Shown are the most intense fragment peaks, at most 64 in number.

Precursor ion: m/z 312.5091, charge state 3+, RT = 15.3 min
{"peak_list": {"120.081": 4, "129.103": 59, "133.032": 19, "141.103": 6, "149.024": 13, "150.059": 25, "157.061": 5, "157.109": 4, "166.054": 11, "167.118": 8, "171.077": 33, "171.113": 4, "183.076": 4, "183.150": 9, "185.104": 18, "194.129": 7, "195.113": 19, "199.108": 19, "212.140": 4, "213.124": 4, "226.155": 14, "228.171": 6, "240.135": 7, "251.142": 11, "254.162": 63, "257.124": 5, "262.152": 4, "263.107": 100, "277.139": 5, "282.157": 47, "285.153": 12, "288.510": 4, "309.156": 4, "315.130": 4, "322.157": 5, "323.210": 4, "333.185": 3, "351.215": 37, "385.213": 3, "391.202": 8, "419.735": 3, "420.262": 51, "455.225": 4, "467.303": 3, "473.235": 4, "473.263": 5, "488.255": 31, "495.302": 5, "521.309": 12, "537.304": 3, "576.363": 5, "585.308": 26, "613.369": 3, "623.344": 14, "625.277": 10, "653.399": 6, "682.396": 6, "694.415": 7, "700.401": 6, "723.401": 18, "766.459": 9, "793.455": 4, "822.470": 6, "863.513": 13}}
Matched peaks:
166.054 y1
263.107 y2
391.202 y3
488.255 y4
585.308 y5
419.735 y7 2+
254.162 b2
351.215 b3
199.108 y2-CH4SO
521.309 y5-CH4SO
323.210 PPK internal
420.262 PPPK internal
Candidate: PRPPPKPM[+15.9949] (99%)
Modified residues: oxidation on M8 | Elemental formula: C42H70N12O10S | Theoretical neutral mass: 934.5059 Da | Precursor error: -0.4 ppm | Explained intensity: 42% | Observed mass: 934.505 Da

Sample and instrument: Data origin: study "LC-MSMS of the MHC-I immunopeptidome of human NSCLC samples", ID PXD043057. This one is from Homo sapiens. Sample details: material: lung tumor tissue; clinical group: non-small cell lung carcinoma; extract: MHC class I immunoprecipitation (W6/32), eluted peptides. Enzyme field: none; sample not digested. Instrument of acquisition: orbitrap.